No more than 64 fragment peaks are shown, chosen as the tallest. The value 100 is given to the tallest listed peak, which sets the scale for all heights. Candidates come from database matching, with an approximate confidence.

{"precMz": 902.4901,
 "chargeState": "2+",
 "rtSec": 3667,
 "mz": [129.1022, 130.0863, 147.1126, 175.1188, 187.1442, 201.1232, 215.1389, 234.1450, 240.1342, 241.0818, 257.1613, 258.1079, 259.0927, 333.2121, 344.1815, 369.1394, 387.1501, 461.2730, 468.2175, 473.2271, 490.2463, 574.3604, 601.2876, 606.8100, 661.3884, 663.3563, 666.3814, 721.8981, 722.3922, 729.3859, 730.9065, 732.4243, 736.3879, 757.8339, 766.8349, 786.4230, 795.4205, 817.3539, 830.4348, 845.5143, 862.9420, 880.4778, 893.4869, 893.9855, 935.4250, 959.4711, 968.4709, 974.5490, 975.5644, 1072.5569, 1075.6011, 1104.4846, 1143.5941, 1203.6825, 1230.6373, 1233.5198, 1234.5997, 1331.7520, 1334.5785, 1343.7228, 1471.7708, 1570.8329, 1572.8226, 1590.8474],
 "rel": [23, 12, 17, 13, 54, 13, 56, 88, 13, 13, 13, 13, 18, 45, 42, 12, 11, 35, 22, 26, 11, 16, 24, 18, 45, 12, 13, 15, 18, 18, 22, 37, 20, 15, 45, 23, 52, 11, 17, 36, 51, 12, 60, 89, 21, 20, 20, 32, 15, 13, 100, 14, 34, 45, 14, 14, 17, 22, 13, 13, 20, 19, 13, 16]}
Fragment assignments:
147.1126  y_1 +K
234.1450  y_2 +S
333.2121  y_3 +V
461.2730  y_4 +Q
574.3604  y_5 +L
661.3884  y_6 +S
732.4243  y_7 +A
845.5143  y_8 +L
974.5490  y_9 +E
1075.6011  y_10 +T
1203.6825  y_11 +K
1331.7520  y_12 +Q
666.3814  y_12^2
730.9065  y_13^2 +E
795.4205  y_14^2 +E
215.1389  b_2 +TL
344.1815  b_3 +E
473.2271  b_4 +E
601.2876  b_5 +Q
729.3859  b_6 +K
830.4348  b_7 +T
959.4711  b_8 +E
1072.5569  b_9 +L
1143.5941  b_10 +A
1230.6373  b_11 +S
1343.7228  b_12 +L
1471.7708  b_13 +Q
736.3879  b_13^2
1570.8329  b_14 +V
129.1022  y_1-H2O
130.0863  y_1-NH3
721.8981  y_13-H2O^2
722.3922  y_13-NH3^2
1572.8226  y_14-NH3
786.4230  y_14-H2O^2
606.8100  b_11-H2O^2
663.3563  b_12-H2O^2
187.1442  a_2
893.4869  prec-H2O^2
893.9855  prec-NH3^2
201.1232  int(SL)
241.0818  int(EE-H2O)
257.1613  int(QK)
258.1079  int(EQ)
259.0927  int(EE)
369.1394  int(EEQ-H2O)
387.1501  int(EEQ)
Putative peptide: TLEEQKTELASLQVSK (99%)
PTMs: none
Formula: C77H134N20O29
Calculated monoisotopic mass: 1802.9626 Da
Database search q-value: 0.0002
Neutral mass: 1802.966 Da
Residues whose order the peaks leave open: T1-L2

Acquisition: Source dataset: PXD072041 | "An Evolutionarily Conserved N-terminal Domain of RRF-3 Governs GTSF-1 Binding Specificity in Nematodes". Species listed for the study: Caenorhabditis briggsae and Pristionchus pacificus. The protease here was trypsin. The instrument in this experiment was Q Exactive Plus; ions were fragmented by HCD.